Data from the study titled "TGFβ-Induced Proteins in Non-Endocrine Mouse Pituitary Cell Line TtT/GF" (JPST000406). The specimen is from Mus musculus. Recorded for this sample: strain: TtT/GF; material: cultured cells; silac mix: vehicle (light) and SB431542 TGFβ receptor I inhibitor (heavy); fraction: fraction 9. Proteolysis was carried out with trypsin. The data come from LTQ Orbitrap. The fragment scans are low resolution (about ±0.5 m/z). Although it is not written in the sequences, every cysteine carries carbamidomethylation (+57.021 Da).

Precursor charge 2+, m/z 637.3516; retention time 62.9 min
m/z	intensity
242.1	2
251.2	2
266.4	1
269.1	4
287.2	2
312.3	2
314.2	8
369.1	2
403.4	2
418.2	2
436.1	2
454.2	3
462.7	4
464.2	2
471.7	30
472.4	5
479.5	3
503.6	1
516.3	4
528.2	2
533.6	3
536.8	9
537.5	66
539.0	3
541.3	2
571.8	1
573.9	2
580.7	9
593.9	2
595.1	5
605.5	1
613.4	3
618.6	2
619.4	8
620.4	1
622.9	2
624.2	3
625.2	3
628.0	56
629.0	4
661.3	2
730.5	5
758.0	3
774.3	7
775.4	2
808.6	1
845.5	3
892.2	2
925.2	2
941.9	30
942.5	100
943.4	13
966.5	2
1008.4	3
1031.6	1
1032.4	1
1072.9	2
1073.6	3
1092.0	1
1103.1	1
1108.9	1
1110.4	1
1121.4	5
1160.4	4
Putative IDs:
- ISMPDVDLHIK(+6) - 0.50
- ISMPDVDLHLK(+6) - 0.50
Identified fragments (top candidate): 516.3 y4, 730.5 y6, 845.5 y7, 942.5 y8, 471.7 y8^2, 1073.6 y9, 537.5 y9^2, 1160.4 y10, 580.7 y10^2, 1008.4 b9, 1121.4 b10, 613.4 y5-H2O, 314.2 b3-H2O, 625.2 b6-H2O, 628.0 p-H2O^2, 943.4 y8 isotope